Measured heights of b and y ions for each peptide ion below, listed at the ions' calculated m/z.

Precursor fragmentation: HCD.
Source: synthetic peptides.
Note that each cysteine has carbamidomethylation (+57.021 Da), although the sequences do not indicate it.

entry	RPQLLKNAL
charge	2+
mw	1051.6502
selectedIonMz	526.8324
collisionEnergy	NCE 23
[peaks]
132.102 (20) [y1]
203.139 (60) [y2]
254.161 (60) [b2]
317.182 (140) [y3]
368.745 (60) [b6(2+)]
382.220 (30) [b3]
425.767 (280) [b7(2+)]
445.277 (90) [y4]
461.285 (1000) [b8(2+)]
495.304 (100) [b4]
558.361 (30) [y5]
608.388 (280) [b5]
736.483 (360) [b6]
850.526 (40) [b7]
896.556 (20) [y8]
//

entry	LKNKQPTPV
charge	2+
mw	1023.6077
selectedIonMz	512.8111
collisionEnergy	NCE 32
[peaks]
215.139 (1000) [y2]
242.186 (90) [b2]
316.187 (40) [y3]
405.745 (40) [b7(2+)]
413.239 (80) [y4]
456.269 (110) [y8(2+)]
541.298 (30) [y5]
612.383 (110) [b5]
669.393 (40) [y6]
783.436 (160) [y7]
810.483 (220) [b7]
//

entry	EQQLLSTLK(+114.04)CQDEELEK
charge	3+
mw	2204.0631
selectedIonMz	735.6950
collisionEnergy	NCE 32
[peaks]
147.113 (340) [y1]
258.108 (230) [b2]
276.155 (190) [y2]
386.167 (120) [b3]
389.239 (190) [y3]
518.282 (150) [y4]
646.793 (390) [y9(2+)]
703.335 (150) [y10(2+)]
753.859 (120) [y11(2+)]
762.352 (370) [y6]
797.375 (300) [y12(2+)]
853.917 (170) [y13(2+)]
890.410 (320) [y7]
910.459 (90) [y14(2+)]
965.465 (160) [b15(2+)]
1050.441 (1000) [y8]
1292.579 (420) [y9]
1405.663 (120) [y10]
1593.742 (100) [y12]
//

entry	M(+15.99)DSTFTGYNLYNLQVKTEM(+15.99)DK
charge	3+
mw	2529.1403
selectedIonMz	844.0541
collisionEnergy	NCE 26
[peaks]
147.113 (43) [y1]
263.070 (1000) [b2]
350.102 (261) [b3]
409.175 (65) [y3]
451.149 (87) [b4]
538.218 (65) [y4]
598.218 (43) [b5]
611.311 (65) [y10(2+)]
639.265 (152) [y5]
692.842 (87) [y11(2+)]
699.265 (65) [b6]
749.385 (43) [y12(2+)]
756.287 (22) [b7]
767.360 (196) [y6]
806.406 (196) [y13(2+)]
866.429 (130) [y7]
887.938 (130) [y14(2+)]
916.448 (587) [y15(2+)]
966.972 (609) [y16(2+)]
994.487 (109) [y8]
1040.506 (435) [y17(2+)]
1091.030 (304) [y18(2+)]
1107.571 (109) [y9]
1134.546 (174) [y19(2+)]
1192.060 (65) [y20(2+)]
1221.614 (130) [y10]
1384.678 (109) [y11]
1611.805 (43) [y13]
//

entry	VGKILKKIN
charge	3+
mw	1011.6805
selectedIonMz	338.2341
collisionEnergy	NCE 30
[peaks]
133.061 (390) [y1]
364.755 (140) [y6(2+)]
374.240 (380) [y3]
457.313 (1000) [y8(2+)]
502.335 (540) [y4]
615.419 (480) [y5]
728.503 (470) [y6]
//

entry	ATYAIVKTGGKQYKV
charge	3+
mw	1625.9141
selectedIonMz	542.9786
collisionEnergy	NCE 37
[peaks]
118.086 (100) [y1]
173.092 (650) [b2]
246.181 (510) [y2]
336.155 (440) [b3]
407.193 (150) [b4]
409.245 (190) [y3]
440.748 (70) [y8(2+)]
504.795 (550) [y9(2+)]
520.277 (130) [b5]
537.303 (90) [y4]
545.816 (60) [b11(2+)]
554.330 (460) [y10(2+)]
610.872 (440) [y11(2+)]
646.390 (820) [y12(2+)]
665.398 (30) [y5]
722.420 (70) [y6]
727.922 (320) [y13(2+)]
778.446 (60) [y14(2+)]
779.441 (460) [y7]
880.489 (1000) [y8]
1008.584 (700) [y9]
1107.652 (320) [y10]
1220.736 (40) [y11]
//

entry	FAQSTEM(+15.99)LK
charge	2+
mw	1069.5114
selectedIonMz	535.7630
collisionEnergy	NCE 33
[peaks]
147.113 (390) [y1]
219.113 (470) [b2]
260.197 (270) [y2]
319.165 (50) [y5(2+)]
347.171 (90) [b3]
407.232 (340) [y3]
426.710 (70) [y7(2+)]
536.275 (320) [y4]
637.323 (320) [y5]
724.355 (1000) [y6]
852.413 (380) [y7]
923.450 (340) [y8]
//

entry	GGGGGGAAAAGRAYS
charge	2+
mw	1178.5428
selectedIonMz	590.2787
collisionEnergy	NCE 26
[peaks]
115.050 (20) [b2]
172.072 (50) [b3]
229.093 (130) [b4]
269.113 (200) [y2]
286.115 (190) [b5]
340.150 (40) [y3]
343.136 (150) [b6]
414.173 (310) [b7]
420.707 (70) [b12(2+)]
447.725 (10) [y10(2+)]
456.226 (230) [b13(2+)]
476.236 (20) [y11(2+)]
485.210 (360) [b8]
496.251 (60) [y4]
504.746 (50) [y12(2+)]
533.257 (100) [y13(2+)]
537.757 (420) [b14(2+)]
553.273 (630) [y5]
556.247 (260) [b9]
561.768 (30) [y14(2+)]
624.310 (850) [y6]
627.284 (180) [b10]
684.306 (20) [b11]
695.347 (1000) [y7]
766.384 (990) [y8]
837.421 (240) [y9]
840.407 (80) [b12]
894.443 (230) [y10]
911.444 (190) [b13]
951.464 (130) [y11]
1008.486 (20) [y12]
//

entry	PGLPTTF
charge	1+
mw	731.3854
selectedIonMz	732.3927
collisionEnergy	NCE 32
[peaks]
155.081 (110) [b2]
166.086 (740) [y1]
267.134 (180) [y2]
268.166 (340) [b3]
365.218 (70) [b4]
368.182 (60) [y3]
465.234 (1000) [y4]
466.266 (70) [b5]
567.314 (90) [b6]
//